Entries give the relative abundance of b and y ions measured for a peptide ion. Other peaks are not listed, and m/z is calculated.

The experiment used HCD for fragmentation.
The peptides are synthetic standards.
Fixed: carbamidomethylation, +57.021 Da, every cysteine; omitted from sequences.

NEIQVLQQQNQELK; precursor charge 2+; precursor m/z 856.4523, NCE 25
147.113 120 y1
244.093 649 b2
260.197 100 y2
357.177 529 b3
389.239 100 y3
485.235 340 b4
508.262 10 y8++
517.298 70 y4
564.804 10 y9++
584.304 490 b5
631.341 170 y5
678.367 110 y11++
697.388 210 b6
734.910 210 y12++
759.400 220 y6
825.446 60 b7
887.458 400 y7
953.505 60 b8
1015.517 669 y8
1081.564 50 b9
1128.601 999 y9
1195.607 20 b10
1227.669 559 y10
1323.665 40 b11
1355.728 539 y11
1452.708 40 b12
1468.812 80 y12
1565.792 40 b13

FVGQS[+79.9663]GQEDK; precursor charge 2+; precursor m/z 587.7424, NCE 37
147.113 509 y1
247.144 470 b2
262.140 539 y2
304.166 120 b3
391.182 290 y3
519.241 120 y4
576.262 999 y5
743.261 100 y6
784.303 210 b7
928.341 370 y8

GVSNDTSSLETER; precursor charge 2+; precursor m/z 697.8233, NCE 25
157.097 180 b2
175.119 80 y1
244.129 90 b3
304.162 80 y2
405.209 270 y3
473.199 230 b5
534.252 380 y4
574.247 70 b6
576.262 240 y10++
619.778 719 y11++
647.336 300 y5
661.279 90 b7
734.368 539 y6
821.400 999 y7
861.395 50 b9
922.448 789 y8
1037.475 490 y9
1151.517 350 y10
1238.550 390 y11

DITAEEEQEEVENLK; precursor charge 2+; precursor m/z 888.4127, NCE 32
147.113 229 y1
229.118 999 b2
260.197 229 y2
330.166 622 b3
374.240 622 y3
401.203 180 b4
503.282 884 y4
530.246 246 b5
602.351 557 y5
659.288 147 b6
731.393 524 y6
788.331 65 b7
860.436 573 y7
916.389 49 b8
988.495 508 y8
1045.432 98 b9
1117.537 688 y9
1174.475 49 b10
1246.580 835 y10
1375.622 672 y11
1446.659 393 y12
1547.707 197 y13

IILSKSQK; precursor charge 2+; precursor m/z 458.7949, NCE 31
147.113 70 y1
227.175 290 b2
275.171 30 y2
345.711 90 y6++
362.203 160 y3
402.253 120 y7++
490.298 60 y4
577.330 320 y5
690.414 999 y6
803.499 160 y7

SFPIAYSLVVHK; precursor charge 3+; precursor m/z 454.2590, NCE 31
147.113 176 y1
235.108 235 b2
241.658 29 y4++
284.172 500 y2
383.240 411 y3
445.245 88 b4
458.766 59 y8++
482.309 294 y4
515.308 59 y9++
563.835 323 y10++
595.393 118 y5
682.425 323 y6
845.488 323 y7
916.525 999 y8
1029.609 147 y9

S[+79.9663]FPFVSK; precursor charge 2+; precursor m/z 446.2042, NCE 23
147.113 30 y1
234.145 40 y2
289.171 519 y5++
315.074 30 b2
333.213 30 y3
362.705 20 y6++
480.282 50 y4
577.334 999 y5
724.403 50 y6

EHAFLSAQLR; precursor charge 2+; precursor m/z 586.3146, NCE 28
175.119 40 y1
267.109 599 b2
288.203 20 y2
338.146 350 b3
416.262 30 y3
485.214 80 b4
487.299 100 y4
521.793 270 y9++
574.331 470 y5
598.298 70 b5
685.330 10 b6
687.415 420 y6
834.483 629 y7
905.520 999 y8